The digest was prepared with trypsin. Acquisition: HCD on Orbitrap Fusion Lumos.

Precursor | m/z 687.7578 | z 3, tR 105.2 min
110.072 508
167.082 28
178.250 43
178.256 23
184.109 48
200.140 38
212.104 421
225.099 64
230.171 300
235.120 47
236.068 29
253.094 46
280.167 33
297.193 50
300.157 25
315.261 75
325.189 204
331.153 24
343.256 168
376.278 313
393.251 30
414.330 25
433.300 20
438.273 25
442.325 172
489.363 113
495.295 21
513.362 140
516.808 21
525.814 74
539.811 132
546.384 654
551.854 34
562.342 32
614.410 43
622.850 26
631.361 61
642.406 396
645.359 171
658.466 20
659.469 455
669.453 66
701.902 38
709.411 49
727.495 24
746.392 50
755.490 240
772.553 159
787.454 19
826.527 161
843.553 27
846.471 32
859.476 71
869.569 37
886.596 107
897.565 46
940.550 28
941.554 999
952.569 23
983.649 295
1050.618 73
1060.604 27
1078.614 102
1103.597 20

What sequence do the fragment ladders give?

Precursor at m/z 687.7578 and 3+, hence neutral mass 2060.252 Da.

Start at 19.018 (water plus a proton) and follow the y series from the C-terminus:
y1 376.278: +357.260 = K(+229.16)
y2 489.363: +113.085 = L/I
y3 546.384: +57.021 = G
y4 659.469: +113.085 = L/I
y5 772.553: +113.084 = L/I
y6 886.596: +114.043 = N
y7 983.649: +97.053 = P
Last y ion to whole peptide (MH+): 1077.61 = a stretch that the mass alone does not identify

The b-ion series, read from the N-terminus, with a start of 1.007 (one proton):
b1 343.256: +342.249 = L/I with the terminal +229.16
b2 442.325: +99.069 = V
b3 513.362: +71.037 = A
b4 642.406: +129.044 = E
b5 755.490: +113.084 = L/I
b6 826.527: +71.037 = A
b7 941.554: +115.027 = D
b8 1078.614: +137.060 = H

We match the spectrum to [TMT6plex]-LVAELADHPNIIGIK[TMT6plex], calculated mass 2060.240 Da. These steps cannot tell L from I.

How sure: 0.99
Ion assignments:
- 376.278: y(1) +K[TMT6plex]
- 489.363: y(2) +I
- 546.384: y(3) +G
- 659.469: y(4) +I
- 772.553: y(5) +I
- 886.596: y(6) +N
- 983.649: y(7) +P
- 343.256: b(1) +[TMT6plex]-L
- 442.325: b(2) +V
- 513.362: b(3) +A
- 642.406: b(4) +E
- 755.490: b(5) +L
- 826.527: b(6) +A
- 941.554: b(7) +D
- 1078.614: b(8) +H
- 539.811: b(8)++
- 645.359: b(10)++ +PN
- 701.902: b(11)++ +I
- 869.569: y(6)-NH3
- 1060.604: b(8)-H2O
- 315.261: a(1)
- 414.330: a(2)
- 614.410: a(4)
- 727.495: a(5)
- 1050.618: a(8)
- 184.109: int. PN-CO
- 212.104: int. PN
- 225.099: int. DH-CO
- 235.120: int. HP
- 253.094: int. DH
- 300.157: int. VAE
- 325.189: int. PNI
- 438.273: int. PNII
- 495.295: int. PNIIG
- 110.072: H immonium
- 230.171: whole tag
Probably mixed in: [TMT6plex]-VGGDSTLPFLHFEGK[TMT6plex] (3+), giving y(2) 433.300, y(3) 562.342, y(4) 709.411, b(6) 746.392, y(5) 846.471, b(7) 859.476, b(9) 1103.597